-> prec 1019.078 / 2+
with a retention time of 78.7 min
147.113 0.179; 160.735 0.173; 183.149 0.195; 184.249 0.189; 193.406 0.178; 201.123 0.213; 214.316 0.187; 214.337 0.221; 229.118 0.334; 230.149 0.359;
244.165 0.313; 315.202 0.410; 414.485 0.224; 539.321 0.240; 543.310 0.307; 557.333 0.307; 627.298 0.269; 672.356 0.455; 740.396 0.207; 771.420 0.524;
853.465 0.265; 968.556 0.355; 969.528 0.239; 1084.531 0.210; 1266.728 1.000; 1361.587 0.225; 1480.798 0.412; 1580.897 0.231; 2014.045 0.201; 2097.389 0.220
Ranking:
1. DLTKVDVPTDVDVILVAPK, near certain
Mods: none
Formula: C92H157N21O30
Calculated mass: 2036.1405 Da
Matched intensity: 62%
Bonds covered: 8 of 18
Organism: Aspergillus brasiliensis
Neutral mass: 2036.141 Da
Fragment assignments: y1 = 147.11; y2 = 244.17; y3 = 315.20; y12 = 1266.73; y14 = 1480.80; b2 = 229.12; b5 = 557.33; b6 = 672.36; b7 = 771.42; b9 = 969.53; b5-H2O = 539.32; b16-NH3(2+) = 853.47; a2 = 201.12; internal-TK = 230.15; internal-PTDVDV = 627.30

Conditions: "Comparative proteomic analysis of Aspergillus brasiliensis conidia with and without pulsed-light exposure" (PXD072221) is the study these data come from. Derived from Aspergillus brasiliensis CBS 101740. Conditions of this sample: strain: CBS 101740; material: conidia; treatment: pulsed light; dose: 1.24 J/cm2. Proteolytic enzyme: trypsin. Measured on Q Exactive HF.